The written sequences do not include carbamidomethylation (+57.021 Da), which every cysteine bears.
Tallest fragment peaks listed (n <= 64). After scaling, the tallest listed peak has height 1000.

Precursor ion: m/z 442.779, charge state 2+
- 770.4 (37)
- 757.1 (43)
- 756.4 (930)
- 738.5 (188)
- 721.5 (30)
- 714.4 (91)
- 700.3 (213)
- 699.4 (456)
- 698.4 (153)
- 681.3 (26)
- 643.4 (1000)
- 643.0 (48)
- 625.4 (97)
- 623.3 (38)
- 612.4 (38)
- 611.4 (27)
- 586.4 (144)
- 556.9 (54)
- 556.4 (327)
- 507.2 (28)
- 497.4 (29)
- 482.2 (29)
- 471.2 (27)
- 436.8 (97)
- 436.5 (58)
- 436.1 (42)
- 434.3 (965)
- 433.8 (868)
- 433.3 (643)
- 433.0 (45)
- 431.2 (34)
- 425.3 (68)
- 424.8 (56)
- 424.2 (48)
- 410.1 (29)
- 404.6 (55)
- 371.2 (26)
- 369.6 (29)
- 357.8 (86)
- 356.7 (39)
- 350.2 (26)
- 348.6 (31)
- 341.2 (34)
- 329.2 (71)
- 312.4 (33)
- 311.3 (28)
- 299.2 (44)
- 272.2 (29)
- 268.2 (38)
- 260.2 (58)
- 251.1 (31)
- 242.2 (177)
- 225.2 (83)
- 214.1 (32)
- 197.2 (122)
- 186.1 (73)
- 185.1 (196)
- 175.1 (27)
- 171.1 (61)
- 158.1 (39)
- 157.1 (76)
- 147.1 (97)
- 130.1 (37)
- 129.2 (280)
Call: KLSPAQLK
Probability: 0.99
Molecular formula: C40H73N11O11
Protein's organism: Prymnesium parvum
Measured neutral mass: 883.543 Da
Residues whose order the peaks leave open: P4-A5
Peak labels: 147.1 (y1), 260.2 (y2), 556.4 (y5), 643.4 (y6), 756.4 (y7), 242.2 (b2), 329.2 (b3), 497.4 (b5), 625.4 (b6), 738.5 (b7), 129.2 (y1-H2O), 371.2 (y3-NH3), 225.2 (b2-NH3), 311.3 (b3-H2O), 721.5 (b7-NH3), 434.3 (precursor-H2O²⁺)

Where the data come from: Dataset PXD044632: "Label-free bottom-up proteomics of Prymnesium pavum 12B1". Source species: Prymnesium parvum. Conditions of this sample: strain: 12B1; material: lyophilized cell pellet; extract: tryptic peptides (urea/SDS lysate). Digestion: trypsin. Which instrument and fragmentation? Orbitrap Fusion and CID. Fragment tolerance: 0.5 m/z.